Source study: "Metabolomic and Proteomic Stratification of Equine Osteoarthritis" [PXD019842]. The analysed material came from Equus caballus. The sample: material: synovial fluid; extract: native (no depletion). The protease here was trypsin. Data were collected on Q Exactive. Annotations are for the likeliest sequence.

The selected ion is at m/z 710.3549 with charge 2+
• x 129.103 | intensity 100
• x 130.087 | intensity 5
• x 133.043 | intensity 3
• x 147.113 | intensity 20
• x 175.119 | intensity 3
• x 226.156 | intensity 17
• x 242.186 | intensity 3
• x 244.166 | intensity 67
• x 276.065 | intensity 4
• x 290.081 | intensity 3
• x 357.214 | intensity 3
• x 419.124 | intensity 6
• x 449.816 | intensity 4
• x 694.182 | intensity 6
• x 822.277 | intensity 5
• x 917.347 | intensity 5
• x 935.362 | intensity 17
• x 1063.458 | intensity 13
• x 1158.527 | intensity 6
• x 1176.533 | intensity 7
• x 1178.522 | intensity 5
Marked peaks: y1-H2O = 129.103; y1-NH3 = 130.087; immonium C(cam) = 133.043; y1 = 147.113; y2-H2O = 226.156; b2 = 242.186; y2 = 244.166; DC[Carbamidomethyl] internal = 276.065; C[Carbamidomethyl]E internal = 290.081; b3 = 357.214; C[Carbamidomethyl]EE internal = 419.124; b7-H2O = 917.347; b7 = 935.362; b8 = 1063.458; b9-H2O = 1158.527; b9 = 1176.533; y9 = 1178.522
Proposed peptide: IKDC[Carbamidomethyl]C[Carbamidomethyl]EEKIPK
Confidence: almost certain
Elemental formula: C59H102N16O20S2
Precursor mass error: +3.9 ppm
Protein: Afamin (AFM, F7B3I5)
Protein positions: 299-309
Taxon: Equus caballus
Neutral mass: 1418.695 Da
Order not shown by the fragments: I1-K2, C4-E7